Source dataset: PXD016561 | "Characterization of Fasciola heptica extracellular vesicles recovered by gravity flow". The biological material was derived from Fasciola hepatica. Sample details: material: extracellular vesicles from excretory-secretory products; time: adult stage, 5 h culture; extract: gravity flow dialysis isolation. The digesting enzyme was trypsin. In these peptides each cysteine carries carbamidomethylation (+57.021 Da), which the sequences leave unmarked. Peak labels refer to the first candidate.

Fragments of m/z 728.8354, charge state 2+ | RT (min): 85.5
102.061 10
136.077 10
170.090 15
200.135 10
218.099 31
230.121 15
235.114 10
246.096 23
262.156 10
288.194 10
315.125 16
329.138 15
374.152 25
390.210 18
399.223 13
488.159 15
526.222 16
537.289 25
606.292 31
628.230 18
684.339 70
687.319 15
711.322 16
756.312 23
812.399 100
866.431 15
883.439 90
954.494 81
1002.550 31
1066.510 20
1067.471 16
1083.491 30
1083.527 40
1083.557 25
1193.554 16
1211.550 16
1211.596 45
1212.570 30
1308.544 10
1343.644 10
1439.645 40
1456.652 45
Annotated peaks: y3+ = 390.210, y5+ = 684.339, y6+ = 812.399, y7+ = 883.439, y8+ = 954.494, y9+ = 1083.527, y10+ = 1211.596, y10++ = 606.292, b2+ = 246.096, b3+ = 374.152, b9+ = 1067.471, y7-NH3+ = 866.431, y9-NH3+ = 1066.510, y10-H2O+ = 1193.554, b6-NH3+ = 628.230, b7-NH3+ = 756.312, a2+ = 218.099
Proposed sequence: NMQEAAQFFTNR
ID confidence: firm
PTMs: none; Formula: C62H93N19O20S; Monoisotopic mass: 1455.6565 Da; Mass error: -0.2 ppm; Intensity explained: 59%; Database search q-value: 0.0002; Taxon: Fasciola hepatica; Precursor neutral mass: 1455.656 Da; Order not fixed by the main ion series: N1-M2, T10-R12